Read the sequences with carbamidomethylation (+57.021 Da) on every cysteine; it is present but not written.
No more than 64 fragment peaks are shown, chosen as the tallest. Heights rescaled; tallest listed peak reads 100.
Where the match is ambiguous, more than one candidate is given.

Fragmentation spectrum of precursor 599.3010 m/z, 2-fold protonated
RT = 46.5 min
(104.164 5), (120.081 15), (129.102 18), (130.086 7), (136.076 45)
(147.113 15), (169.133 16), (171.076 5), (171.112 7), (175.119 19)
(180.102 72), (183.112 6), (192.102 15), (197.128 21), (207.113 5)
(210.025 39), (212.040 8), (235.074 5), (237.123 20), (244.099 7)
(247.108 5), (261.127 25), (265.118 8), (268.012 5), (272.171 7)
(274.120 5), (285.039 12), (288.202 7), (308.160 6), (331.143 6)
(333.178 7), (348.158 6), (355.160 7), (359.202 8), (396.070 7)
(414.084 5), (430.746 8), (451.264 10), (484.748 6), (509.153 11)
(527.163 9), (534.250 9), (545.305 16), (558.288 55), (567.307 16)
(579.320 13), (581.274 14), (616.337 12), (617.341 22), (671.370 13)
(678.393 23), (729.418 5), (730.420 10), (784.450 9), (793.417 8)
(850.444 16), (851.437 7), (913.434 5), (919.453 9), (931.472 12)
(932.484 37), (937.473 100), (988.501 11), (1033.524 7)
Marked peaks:
175.12 y1
288.20 y2
451.26 y3
579.32 y4
678.39 y5
793.42 y6
850.44 y7
937.47 y8
261.13 b2
348.16 b3
919.45 y8-H2O
534.25 y9-NH3²⁺
197.13 b2-CH4SO
136.08 Y immonium
Interpretation: LM[Oxidation]SGDVQYIR
Confidence in the match: confident, 99%
Alternatives: none
PTMs: oxidation on M2; Chemical formula: C51H84N14O17S; Calculated monoisotopic mass: 1196.5860 Da; Error: +1.2 ppm; Cleavages seen: 8 of 9; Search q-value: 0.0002

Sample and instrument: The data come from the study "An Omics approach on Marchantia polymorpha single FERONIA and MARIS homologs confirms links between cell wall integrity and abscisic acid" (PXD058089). The sample material stems from Marchantia polymorpha. Sample conditions: run type: fraction series; material: thallus with rhizoids; pooled conditions: Tak-1, Tak-2, Mpfer-1, Mpmri-1; extract: strong cation exchange fractionation; fraction: SCX fraction 5. Cleavage enzyme: trypsin. How were the spectra acquired? On Q Exactive Plus, using HCD.